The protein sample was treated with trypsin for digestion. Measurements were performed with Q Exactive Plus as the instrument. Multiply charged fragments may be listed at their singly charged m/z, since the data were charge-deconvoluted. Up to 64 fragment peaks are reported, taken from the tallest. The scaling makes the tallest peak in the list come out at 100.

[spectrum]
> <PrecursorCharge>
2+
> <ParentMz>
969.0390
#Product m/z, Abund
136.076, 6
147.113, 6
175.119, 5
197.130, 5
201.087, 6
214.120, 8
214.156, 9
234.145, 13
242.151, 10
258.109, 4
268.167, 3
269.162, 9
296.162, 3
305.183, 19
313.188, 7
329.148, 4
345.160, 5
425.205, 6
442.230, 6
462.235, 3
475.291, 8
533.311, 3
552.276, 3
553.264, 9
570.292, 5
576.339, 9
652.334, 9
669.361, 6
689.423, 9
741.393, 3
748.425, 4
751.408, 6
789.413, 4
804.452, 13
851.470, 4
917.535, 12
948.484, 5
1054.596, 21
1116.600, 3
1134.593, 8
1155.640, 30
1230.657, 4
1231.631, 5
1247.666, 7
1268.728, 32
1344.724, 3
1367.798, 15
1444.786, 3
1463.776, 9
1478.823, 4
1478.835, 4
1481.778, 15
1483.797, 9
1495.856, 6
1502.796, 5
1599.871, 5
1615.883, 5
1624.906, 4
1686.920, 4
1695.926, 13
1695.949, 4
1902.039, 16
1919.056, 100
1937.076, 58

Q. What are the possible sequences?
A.
  QLAEQVLTHLDLTGIASK, 99%

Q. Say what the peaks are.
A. 147.113 -> y1 +K; 234.145 -> y2 +S; 305.183 -> y3 +A; 475.291 -> y5 +GI; 576.339 -> y6 +T; 689.423 -> y7 +L; 804.452 -> y8 +D; 917.535 -> y9 +L; 1054.596 -> y10 +H; 1155.640 -> y11 +T; 1268.728 -> y12 +L; 1367.798 -> y13 +V; 1495.856 -> y14 +Q; 748.425 -> y14(2+); 1624.906 -> y15 +E; 1695.926 -> y16 +A; 242.151 -> b2 +QL; 313.188 -> b3 +A; 442.230 -> b4 +E; 570.292 -> b5 +Q; 669.361 -> b6 +V; 1478.823 -> y14-NH3; 296.162 -> b3-NH3; 425.205 -> b4-NH3; 552.276 -> b5-H2O; 553.264 -> b5-NH3; 652.334 -> b6-NH3; 1116.600 -> b10-NH3; 1230.657 -> b11-H2O; 1231.631 -> b11-NH3; 1344.724 -> b12-NH3; 1444.786 -> b13-H2O; 1502.796 -> b14-NH3; 751.408 -> b14-H2O(2+); 1615.883 -> b15-NH3; 1686.920 -> b16-NH3; 214.156 -> a2; 1937.076 -> precursor; 201.087 -> internal AE; 258.109 -> internal EQ; 329.148 -> internal AEQ

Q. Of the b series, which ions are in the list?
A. b2, b3, b4, b5 and b6.

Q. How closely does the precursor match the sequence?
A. The error is +0.3 ppm relative to the theoretical m/z of 969.0387.

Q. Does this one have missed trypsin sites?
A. No missed sites.

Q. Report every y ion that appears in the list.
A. y1, y2, y3, y5, y6, y7, y8, y9, y10, y11, y12, y13, y14, y15 and y16.